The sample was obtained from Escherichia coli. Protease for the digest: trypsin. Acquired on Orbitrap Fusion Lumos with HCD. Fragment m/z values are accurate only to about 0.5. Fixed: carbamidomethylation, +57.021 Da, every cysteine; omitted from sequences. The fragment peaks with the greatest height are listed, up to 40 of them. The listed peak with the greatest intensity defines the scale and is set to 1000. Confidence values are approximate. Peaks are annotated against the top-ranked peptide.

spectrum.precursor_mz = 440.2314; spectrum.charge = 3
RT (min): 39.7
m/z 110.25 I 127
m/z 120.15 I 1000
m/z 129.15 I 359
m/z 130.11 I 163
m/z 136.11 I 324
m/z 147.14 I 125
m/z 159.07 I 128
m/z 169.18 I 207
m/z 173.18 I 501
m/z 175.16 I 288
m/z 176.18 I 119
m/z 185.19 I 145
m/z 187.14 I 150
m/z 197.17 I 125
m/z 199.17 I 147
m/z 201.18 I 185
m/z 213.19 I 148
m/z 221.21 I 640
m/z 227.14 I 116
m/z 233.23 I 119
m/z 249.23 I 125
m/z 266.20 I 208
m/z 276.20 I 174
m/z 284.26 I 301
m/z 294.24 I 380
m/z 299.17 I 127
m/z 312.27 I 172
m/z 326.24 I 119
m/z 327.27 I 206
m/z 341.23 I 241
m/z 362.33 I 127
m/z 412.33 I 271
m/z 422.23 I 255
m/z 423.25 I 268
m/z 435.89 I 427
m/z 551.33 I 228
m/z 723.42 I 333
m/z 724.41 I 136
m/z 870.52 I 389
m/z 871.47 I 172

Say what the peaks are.
175.16 [y1 +R], 276.20 [y2 +T], 423.25 [y3 +F], 551.33 [y4 +K], 723.42 [y6 +GD], 362.33 [y6²⁺], 870.52 [y7 +F], 435.89 [y7²⁺], 249.23 [b2 +TF], 327.27 [b6²⁺], 221.21 [a2], 120.15 [immonium F], 724.41 [y6+i], 871.47 [y7+i]

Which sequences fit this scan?
TFSLFGDKFTR [almost certain, 99%]

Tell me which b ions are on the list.
b2 and b6.

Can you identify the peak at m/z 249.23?
The signal at m/z 249.23 is annotated b2: the first 2 residues (TF), charge 1+.

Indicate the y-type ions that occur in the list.
y1, y2, y3, y4, y6 and y7.